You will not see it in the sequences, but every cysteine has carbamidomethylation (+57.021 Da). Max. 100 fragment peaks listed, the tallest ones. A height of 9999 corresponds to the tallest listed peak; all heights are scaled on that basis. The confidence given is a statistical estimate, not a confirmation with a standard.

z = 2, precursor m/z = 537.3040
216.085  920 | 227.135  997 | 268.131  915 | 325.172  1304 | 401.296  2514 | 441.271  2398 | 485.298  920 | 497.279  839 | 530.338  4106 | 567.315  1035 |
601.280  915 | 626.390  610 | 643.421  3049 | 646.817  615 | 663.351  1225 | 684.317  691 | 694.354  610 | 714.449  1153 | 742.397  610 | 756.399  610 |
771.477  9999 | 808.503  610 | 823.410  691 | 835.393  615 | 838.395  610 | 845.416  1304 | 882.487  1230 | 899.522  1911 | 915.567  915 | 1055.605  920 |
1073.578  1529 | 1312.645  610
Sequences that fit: {"SSQGAIELLR": "70%", "SSQGALELLR": "25%"}
Neutral mass: 1072.593 Da
Assignments for the first candidate: 401.296 y3; 441.271 y8-H2O++; 530.338 y4; 626.390 y5-NH3; 643.421 y5; 714.449 y6; 771.477 y7; 882.487 y8-NH3; 899.522 y8

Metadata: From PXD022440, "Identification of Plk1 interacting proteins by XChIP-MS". This one is from Xenopus laevis. Formaldehyde cross-linked nuclei, sonication, immunoprecipitation with anti-Plk1 or pre-immune serum on protein A Sepharose, short SDS-PAGE, in-gel trypsin digestion; nanoRSLC C18 75 cm, 180 min gradient, TripleTOF 4600, DDA top 20 CID. Experimental condition: material: chromatin immunoprecipitate from sperm nuclei replicated in egg extract; extract: formaldehyde cross-linked chromatin immunoprecipitation, in-gel tryptic digest. Proteolysis: trypsin. Mass spectrometer: TripleTOF 4600.